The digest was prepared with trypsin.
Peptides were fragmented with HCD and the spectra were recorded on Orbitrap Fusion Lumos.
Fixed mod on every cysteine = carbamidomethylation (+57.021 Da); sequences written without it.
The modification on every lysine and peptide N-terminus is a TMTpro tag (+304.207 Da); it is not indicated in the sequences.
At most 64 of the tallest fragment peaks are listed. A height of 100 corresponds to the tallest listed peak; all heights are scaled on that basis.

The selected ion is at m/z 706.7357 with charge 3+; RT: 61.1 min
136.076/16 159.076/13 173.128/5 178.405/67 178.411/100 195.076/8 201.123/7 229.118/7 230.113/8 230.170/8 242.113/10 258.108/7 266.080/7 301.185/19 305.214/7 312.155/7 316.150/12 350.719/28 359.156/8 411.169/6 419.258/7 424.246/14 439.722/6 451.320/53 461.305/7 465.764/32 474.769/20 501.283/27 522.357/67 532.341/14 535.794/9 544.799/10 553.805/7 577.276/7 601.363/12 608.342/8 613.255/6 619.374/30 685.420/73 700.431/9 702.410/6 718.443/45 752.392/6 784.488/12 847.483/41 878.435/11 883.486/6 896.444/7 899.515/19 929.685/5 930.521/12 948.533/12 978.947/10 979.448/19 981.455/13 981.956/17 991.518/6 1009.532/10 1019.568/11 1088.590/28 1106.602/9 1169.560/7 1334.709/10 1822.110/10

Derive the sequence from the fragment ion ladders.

Precursor m/z 706.7357, charge 3+, neutral mass 2117.185 Da.

Series: y; read from: C-terminus; start: water plus a proton (19.018):
y1 451.320: +432.302 = K(+304.21)
y2 522.357: +71.037 = A
y3 685.420: +163.063 = Y
y4 784.488: +99.068 = V
y5 899.515: +115.027 = D
Gap between the last y ion and the whole peptide (MH+): 1218.68 = a stretch of undetermined residues

Series: b; read from: N-terminus; start: a proton (1.007):
b1 419.258: +418.251 = N with the terminal +304.21
b2 532.341: +113.083 = L/I
b3 619.374: +87.033 = S
b4 718.443: +99.069 = V
b5 847.483: +129.040 = E
b6 948.533: +101.050 = T
b7 1019.568: +71.035 = A
b8 1106.602: +87.034 = S
b10 1334.709: +228.107 = a gap consistent with D + L/I, or E + V, or M + P

From b 1106.602, y 899.515 and the neutral mass: 113.08 = L/I

Assigned peptide NISVETASLDVYAK, theoretical mass 2117.187 Da. The steps do not tell L from I, so the letters chosen there are not shown by the ladders.

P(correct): 99%
Fragment assignments: 136.076 -> Y immonium, 159.076 -> int(AS), 173.128 -> int(IS-CO), 201.123 -> int(IS), 229.118 -> int(VE), 305.214 -> whole tag, 316.150 -> int(SVE), 419.258 -> b1+, 451.320 -> y1+, 522.357 -> y2+, 532.341 -> b2+, 601.363 -> b3-H2O+, 619.374 -> b3+, 685.420 -> y3+, 700.431 -> b4-H2O+, 718.443 -> b4+, 784.488 -> y4+, 847.483 -> b5+, 899.515 -> y5+, 930.521 -> b6-H2O+, 948.533 -> b6+, 1019.568 -> b7+, 1088.590 -> b8-H2O+, 1106.602 -> b8+, 1334.709 -> b10+